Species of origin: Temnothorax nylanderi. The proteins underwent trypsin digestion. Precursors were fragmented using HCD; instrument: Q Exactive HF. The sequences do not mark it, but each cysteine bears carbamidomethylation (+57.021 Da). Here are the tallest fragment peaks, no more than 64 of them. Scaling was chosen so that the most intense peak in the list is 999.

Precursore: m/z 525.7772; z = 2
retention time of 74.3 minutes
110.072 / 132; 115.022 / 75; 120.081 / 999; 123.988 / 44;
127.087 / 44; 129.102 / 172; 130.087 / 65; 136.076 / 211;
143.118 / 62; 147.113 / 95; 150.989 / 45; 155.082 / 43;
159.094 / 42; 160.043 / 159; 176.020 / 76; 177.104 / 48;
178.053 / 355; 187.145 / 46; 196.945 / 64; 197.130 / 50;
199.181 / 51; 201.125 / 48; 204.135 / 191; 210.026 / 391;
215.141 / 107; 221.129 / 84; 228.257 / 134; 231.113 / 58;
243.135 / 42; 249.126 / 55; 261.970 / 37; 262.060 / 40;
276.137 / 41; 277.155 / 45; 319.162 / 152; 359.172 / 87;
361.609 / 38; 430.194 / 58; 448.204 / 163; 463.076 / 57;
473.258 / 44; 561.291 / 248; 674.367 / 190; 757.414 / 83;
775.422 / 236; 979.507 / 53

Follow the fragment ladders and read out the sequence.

Precursor: m/z 525.7772; charge: 2+; neutral mass: 1049.540 Da.

The y series goes from the C-terminus, and its starting value is water plus a proton (19.018):
y1 147.113: +128.095 = K
y2 204.135: +57.022 = G
y3 319.162: +115.027 = D
y4 448.204: +129.042 = E
y5 561.291: +113.087 = L/I
y6 674.367: +113.076 = L/I
y7 775.422: +101.055 = T
y9 979.507: +204.085 = perhaps F + G (order unknown)
How far from the last y ion to MH+? 71.04 = A

These steps get as far as A<204.085>TLLEDGK, leaving the gaps open. L = Leu or Ile.

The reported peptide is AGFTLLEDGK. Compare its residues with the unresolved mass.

- GF: calculated 204.090, observed 204.085
Whole peptide: calculated 1049.539 Da, measured 1049.540.

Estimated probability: 0.99
What each peak is:
y1 +K 147.113
y2 +G 204.135
y3 +D 319.162
y4 +E 448.204
y5 +L 561.291
y6 +L 674.367
y7 +T 775.422
y9 +GF 979.507
b3 +AGF 276.137
y1-H2O 129.102
y1-NH3 130.087
y4-H2O 430.194
y7-H2O 757.414
b4-H2O 359.172
int(TL-CO) 187.145
int(TL-H2O) 197.130
int(TL) 215.141
int(LE) 243.135
imm F 120.081